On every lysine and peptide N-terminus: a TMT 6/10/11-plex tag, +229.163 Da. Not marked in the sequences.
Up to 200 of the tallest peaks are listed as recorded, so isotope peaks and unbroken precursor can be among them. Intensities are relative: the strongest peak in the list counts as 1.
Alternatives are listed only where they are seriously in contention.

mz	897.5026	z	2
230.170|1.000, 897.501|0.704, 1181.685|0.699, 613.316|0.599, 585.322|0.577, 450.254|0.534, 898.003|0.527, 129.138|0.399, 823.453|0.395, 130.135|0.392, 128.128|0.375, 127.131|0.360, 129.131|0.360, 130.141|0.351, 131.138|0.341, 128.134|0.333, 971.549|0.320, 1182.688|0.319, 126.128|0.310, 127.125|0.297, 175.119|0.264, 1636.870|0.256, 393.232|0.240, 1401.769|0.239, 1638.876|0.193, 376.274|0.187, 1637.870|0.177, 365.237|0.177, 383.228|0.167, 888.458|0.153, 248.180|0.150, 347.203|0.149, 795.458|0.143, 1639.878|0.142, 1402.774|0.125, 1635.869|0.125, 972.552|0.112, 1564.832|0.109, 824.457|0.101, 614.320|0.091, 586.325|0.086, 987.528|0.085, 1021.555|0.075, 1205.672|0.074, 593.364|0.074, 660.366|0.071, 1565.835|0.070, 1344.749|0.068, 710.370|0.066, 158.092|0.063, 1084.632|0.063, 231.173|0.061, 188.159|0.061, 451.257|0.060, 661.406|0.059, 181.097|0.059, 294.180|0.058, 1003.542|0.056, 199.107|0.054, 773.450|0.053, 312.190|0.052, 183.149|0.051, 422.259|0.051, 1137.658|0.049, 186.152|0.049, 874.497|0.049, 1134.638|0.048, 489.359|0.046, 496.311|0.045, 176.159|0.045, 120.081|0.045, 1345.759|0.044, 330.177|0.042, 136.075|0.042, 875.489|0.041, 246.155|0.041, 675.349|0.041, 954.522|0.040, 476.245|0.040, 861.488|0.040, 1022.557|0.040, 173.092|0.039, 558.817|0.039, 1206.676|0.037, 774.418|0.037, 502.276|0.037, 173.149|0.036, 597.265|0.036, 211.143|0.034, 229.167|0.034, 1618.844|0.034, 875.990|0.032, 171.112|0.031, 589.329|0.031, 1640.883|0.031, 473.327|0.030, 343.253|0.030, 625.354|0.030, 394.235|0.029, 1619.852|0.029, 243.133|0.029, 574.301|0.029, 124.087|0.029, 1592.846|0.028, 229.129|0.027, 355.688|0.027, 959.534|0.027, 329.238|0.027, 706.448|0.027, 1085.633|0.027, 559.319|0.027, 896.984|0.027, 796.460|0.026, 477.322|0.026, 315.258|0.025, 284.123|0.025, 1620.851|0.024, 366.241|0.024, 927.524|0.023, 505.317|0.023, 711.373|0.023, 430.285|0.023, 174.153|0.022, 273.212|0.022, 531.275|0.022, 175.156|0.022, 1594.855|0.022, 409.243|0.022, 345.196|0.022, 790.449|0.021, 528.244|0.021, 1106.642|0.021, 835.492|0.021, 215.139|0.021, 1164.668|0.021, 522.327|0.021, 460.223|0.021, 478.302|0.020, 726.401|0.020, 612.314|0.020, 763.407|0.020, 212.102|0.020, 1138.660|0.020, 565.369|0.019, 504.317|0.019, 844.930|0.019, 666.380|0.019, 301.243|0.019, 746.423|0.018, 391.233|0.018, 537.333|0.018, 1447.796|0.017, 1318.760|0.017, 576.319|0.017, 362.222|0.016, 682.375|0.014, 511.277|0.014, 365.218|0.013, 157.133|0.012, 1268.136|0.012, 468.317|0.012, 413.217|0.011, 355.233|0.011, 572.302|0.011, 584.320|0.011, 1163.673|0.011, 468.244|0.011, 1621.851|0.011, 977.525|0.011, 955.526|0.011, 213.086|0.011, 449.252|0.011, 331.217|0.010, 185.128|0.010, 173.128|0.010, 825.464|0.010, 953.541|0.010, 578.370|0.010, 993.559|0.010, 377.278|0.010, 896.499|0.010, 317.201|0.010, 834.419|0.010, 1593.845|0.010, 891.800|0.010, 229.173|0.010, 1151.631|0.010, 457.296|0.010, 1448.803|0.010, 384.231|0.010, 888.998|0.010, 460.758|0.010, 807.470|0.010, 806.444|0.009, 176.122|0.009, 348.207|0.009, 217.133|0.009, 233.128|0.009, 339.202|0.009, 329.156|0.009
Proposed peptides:
1. YGYPLPTLAIETAR (prob. 99%)
Modifications: only the fixed ones; Formula: C81[13C]4H133N18[15N]O23; Precursor error: -1.1 ppm; Share of listed intensity explained: 78%; Backbone bonds with an ion: 13 of 13; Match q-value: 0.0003; Source protein: Exocyst complex component 2 (Sec5, Q9VQQ9); Location: 711-724; Organism: Drosophila melanogaster; Measured neutral mass: 1792.991 Da; Stretches of unproven order: none
Assignments:
reporter	126.128
reporter	127.125
reporter	127.131
reporter	128.128
reporter	128.134
reporter	129.131
reporter	129.138
reporter	130.135
reporter	130.141
reporter	131.138
imm(Y)	136.075
internal LA-28	157.133
y1-17	158.092
internal PT-28	171.112
internal TA	173.092
y1	175.119
y1 isotope	176.122
internal PT-18	181.097
internal PL-28	183.149
internal LA	185.128
internal PT	199.107
internal PL	211.143
internal TL	215.139
y2-17	229.129
intact tag	230.170
intact tag isotope	231.173
internal IE	243.133
y2	246.155
internal LPT-18	294.180
internal LPT	312.190
y3-17	330.177
y3	347.203
y3 isotope	348.207
a1	365.237
a1 isotope	366.241
internal PTLA	383.228
internal PTLA isotope	384.231
b1	393.232
b1 isotope	394.235
internal PLPT	409.243
a2	422.259
b2	450.254
b2 isotope	451.257
y4	476.245
internal PTLAI	496.311
internal PLPTL	522.327
y5-17	572.302
a3	585.322
a3 isotope	586.325
y5	589.329
internal PLPTLA	593.364
b3	613.316
b3 isotope	614.320
internal PTLAIE	625.354
y6	660.366
a4	682.375
b4	710.370
b4 isotope	711.373
y7	773.450
a5	795.458
a5 isotope	796.460
b5	823.453
b5 isotope	824.457
b5 2nd isotope	825.464
y8	874.497
prec^2	897.501
prec^2 isotope	898.003
y9-18	953.541
y9-17	954.522
y9-17 isotope	955.526
y9	971.549
y9 isotope	972.552
a7	993.559
b7-18	1003.542
b7	1021.555
b7 isotope	1022.557
y10	1084.632
y10 isotope	1085.633
a8	1106.642
b8	1134.638
y11-18	1163.673
y11-17	1164.668
y11	1181.685
y11 isotope	1182.688
b9	1205.672
b9 isotope	1206.676
b10	1318.760
y12	1344.749
y12 isotope	1345.759
y13	1401.769
y13 isotope	1402.774
b11	1447.796
b11 isotope	1448.803

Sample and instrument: The sample material stems from Drosophila melanogaster. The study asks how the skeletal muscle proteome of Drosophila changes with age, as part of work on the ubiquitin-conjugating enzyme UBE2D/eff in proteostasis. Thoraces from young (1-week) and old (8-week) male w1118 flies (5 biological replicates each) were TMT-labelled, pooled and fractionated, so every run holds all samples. Sample conditions: run type: fraction series; strain: w1118; material: thorax (skeletal muscle), male; mixed conditions: age 1 week and 8 weeks; fraction: 3. enzyme=trypsin. Instrument: Orbitrap Fusion; fragmentation: HCD.